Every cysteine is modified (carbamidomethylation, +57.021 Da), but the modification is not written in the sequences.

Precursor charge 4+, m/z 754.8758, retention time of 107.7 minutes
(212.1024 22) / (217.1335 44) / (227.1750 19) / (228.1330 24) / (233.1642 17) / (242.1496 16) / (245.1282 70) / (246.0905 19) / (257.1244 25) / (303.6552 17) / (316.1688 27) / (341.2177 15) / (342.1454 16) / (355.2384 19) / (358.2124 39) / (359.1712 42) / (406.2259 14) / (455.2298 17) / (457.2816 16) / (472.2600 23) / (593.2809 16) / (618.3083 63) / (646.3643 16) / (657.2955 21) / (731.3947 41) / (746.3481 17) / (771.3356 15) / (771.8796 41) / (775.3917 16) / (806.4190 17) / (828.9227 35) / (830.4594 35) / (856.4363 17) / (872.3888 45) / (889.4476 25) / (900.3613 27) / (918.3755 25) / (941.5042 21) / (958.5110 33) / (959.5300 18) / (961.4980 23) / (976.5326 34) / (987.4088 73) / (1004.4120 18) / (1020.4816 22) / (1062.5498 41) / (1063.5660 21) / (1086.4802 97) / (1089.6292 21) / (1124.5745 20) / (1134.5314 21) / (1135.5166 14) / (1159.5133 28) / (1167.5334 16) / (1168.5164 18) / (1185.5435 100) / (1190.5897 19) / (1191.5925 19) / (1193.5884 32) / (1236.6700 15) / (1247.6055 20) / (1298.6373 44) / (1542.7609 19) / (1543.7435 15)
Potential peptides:
1) LIQQYENMNLINPFIVVDTNHDNSGK (99%)
Precursor mass error: -0.6 ppm
Matched intensity: 44%
Backbone bonds with an ion: 16 of 25
Organism: Streptococcus mutans
Precursor neutral mass: 3015.474 Da
Order not shown by the fragments: Q4-Y5, I11-N12, P13-F14, H21-K26
Fragment ions: 1185.5435 [y11+] | 1086.4802 [y10+] | 987.4088 [y9+] | 872.3888 [y8+] | 1298.6373 [y12+] | 359.1712 [int. NPF] | 771.8796 [y14++] | 358.2124 [int. PFI] | 889.4476 [b7+] | 472.2600 [int. MNLI] | 1020.4816 [b8+] | 1134.5314 [b9+] | 657.2955 [y6+] | 1247.6055 [b10+] | 1542.7609 [y14+] | 355.2384 [b3+] | 227.1750 [b2+] | 1168.5164 [y11-NH3+] | 593.2809 [y11++] | 646.3643 [b5+] | 457.2816 [int. PFIV] | 1167.5334 [y11-H2O+] | 775.3917 [b6+] | 771.3356 [y7+] | 341.2177 [int. NLI]

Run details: Species: Streptococcus mutans serotype C. Conditions of this sample: material: cytoplasmic membrane; medium: Terleckyj defined medium; genotype: wild type. Protease for the digest: trypsin. Data were collected on Q Exactive HF.